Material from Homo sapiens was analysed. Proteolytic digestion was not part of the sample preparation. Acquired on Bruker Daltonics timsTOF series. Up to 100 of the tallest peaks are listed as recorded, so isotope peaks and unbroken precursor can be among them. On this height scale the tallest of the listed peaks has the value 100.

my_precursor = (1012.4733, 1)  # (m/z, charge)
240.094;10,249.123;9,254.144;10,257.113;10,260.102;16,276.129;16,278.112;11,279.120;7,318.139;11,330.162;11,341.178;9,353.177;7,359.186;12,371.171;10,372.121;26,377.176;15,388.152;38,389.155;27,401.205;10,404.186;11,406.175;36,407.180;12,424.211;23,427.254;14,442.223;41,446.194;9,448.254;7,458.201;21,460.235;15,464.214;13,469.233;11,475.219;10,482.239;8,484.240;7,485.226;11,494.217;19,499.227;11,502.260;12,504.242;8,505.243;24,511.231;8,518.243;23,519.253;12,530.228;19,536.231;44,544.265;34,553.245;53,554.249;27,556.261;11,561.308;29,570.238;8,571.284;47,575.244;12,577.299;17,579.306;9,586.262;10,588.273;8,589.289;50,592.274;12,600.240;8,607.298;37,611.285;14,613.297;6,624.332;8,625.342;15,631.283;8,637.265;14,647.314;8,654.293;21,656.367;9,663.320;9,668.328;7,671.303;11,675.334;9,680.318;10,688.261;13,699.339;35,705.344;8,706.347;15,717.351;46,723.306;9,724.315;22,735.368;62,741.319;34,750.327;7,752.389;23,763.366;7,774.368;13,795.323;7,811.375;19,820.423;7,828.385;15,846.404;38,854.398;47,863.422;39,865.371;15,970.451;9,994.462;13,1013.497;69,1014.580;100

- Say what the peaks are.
  735.368 (b7), 553.245 (y4), 589.289 (b6-18), 854.398 (y7), 717.351 (b7-18), 536.231 (y4-17), 442.223 (b5-18), 863.422 (b8), 846.404 (b8-17), 607.298 (b6), 406.175 (y3), 741.319 (y6), 554.249 (y4 isotope), 505.243 (internal TFQQ), 724.315 (y6-17), 654.293 (y5), 260.102 (y2-18), 460.235 (b5), 377.176 (internal TFQ), 637.265 (y5-17), 994.462 (precursor-18), 464.214 (internal STFQ), 359.186 (b4), 407.180 (y3 isotope), 404.186 (internal FQQ), 278.112 (y2), 579.306 (a6), 341.178 (b4-18), 723.306 (y6-18)

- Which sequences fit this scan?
  ASLSTFQQM
P(correct): 99%

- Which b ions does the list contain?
  b4, b5, b6, b7 and b8.

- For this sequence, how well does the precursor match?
  Error -3.5 ppm vs. calculated m/z 1012.4768.